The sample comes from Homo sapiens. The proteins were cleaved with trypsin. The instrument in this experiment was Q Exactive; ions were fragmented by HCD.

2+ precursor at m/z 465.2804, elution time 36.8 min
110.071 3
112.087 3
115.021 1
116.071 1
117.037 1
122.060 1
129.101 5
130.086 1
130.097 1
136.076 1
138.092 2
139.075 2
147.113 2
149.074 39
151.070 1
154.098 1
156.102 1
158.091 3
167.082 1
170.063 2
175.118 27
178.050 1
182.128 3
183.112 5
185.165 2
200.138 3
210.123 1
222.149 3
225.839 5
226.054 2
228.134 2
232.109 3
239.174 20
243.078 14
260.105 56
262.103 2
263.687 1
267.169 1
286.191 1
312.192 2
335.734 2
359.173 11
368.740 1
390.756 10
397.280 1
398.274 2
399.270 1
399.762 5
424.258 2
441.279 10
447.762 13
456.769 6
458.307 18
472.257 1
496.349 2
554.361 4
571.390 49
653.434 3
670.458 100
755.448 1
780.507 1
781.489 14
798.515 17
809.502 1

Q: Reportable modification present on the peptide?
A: Yes. To report: carbamidomethylation on C1.

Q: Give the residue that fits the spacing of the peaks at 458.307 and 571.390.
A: For a gap of 113.083, the match is leucine or isoleucine (L/I), with residue mass 113.084.

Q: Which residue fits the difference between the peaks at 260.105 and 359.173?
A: The residue matching the gap of 99.068 is valine (V), residue mass 99.068.

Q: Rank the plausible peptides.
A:
1. C(cam)VVLVALR, 90%

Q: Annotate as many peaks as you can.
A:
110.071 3 n/a
112.087 3 immonium R-NH3
115.021 1 n/a
116.071 1 n/a
117.037 1 n/a
122.060 1 n/a
129.101 5 n/a
130.086 1 n/a
130.097 1 n/a
136.076 1 n/a
138.092 2 n/a
139.075 2 n/a
147.113 2 n/a
149.074 39 n/a
151.070 1 n/a
154.098 1 n/a
156.102 1 n/a
158.091 3 y1-NH3
167.082 1 n/a
170.063 2 n/a
175.118 27 y1
178.050 1 n/a
182.128 3 n/a
183.112 5 n/a
185.165 2 n/a
200.138 3 n/a
210.123 1 n/a
222.149 3 n/a
225.839 5 n/a
226.054 2 n/a
228.134 2 n/a
232.109 3 a2
239.174 20 n/a
243.078 14 n/a
260.105 56 b2
262.103 2 n/a
263.687 1 n/a
267.169 1 n/a
286.191 1 n/a
312.192 2 n/a
335.734 2 y6^2+
359.173 11 b3
368.740 1 n/a
390.756 10 n/a
397.280 1 internal-LVAL
398.274 2 n/a
399.270 1 n/a
399.762 5 n/a
424.258 2 n/a
441.279 10 y4-NH3
447.762 13 n/a
456.769 6 precursor-NH3^2+
458.307 18 y4
472.257 1 b4
496.349 2 n/a
554.361 4 y5-NH3
571.390 49 y5
653.434 3 y6-NH3
670.458 100 y6
755.448 1 b7
780.507 1 n/a
781.489 14 n/a
798.515 17 n/a
809.502 1 n/a

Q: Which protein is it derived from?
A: SET domain-containing protein 9 (SETD9, Q8NE22), residues 275 to 282.

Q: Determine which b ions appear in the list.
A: b2, b3, b4 and b7.

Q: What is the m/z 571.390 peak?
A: m/z 571.390 is labelled y5, which refers to the last 5 residues (LVALR), charge 1+.

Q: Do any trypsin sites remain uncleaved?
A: No, none.